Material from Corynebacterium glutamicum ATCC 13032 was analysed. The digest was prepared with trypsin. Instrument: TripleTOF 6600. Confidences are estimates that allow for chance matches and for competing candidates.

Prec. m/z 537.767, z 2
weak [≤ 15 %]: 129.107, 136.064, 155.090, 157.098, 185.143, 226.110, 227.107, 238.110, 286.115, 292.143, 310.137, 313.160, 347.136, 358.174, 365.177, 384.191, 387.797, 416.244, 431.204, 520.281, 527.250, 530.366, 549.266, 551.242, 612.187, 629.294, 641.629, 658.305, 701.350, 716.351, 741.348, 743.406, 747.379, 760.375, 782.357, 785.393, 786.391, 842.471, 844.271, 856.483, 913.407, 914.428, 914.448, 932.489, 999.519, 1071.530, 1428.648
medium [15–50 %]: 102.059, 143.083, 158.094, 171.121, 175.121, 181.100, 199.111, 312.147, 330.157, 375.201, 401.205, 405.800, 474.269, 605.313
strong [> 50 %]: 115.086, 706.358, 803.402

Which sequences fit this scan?
- AAEPTMVAER: 0.99

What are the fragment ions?
803.402 -> y7, 706.358 -> y6, 115.086 -> a2, 175.121 -> y1, 143.083 -> b2, 605.313 -> y5, 474.269 -> y4, 158.094 -> y1-NH3, 375.201 -> y3, 358.174 -> y3-NH3, 786.391 -> y7-NH3, 914.448 -> y8-H2O, 785.393 -> y7-H2O

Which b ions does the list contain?
b2.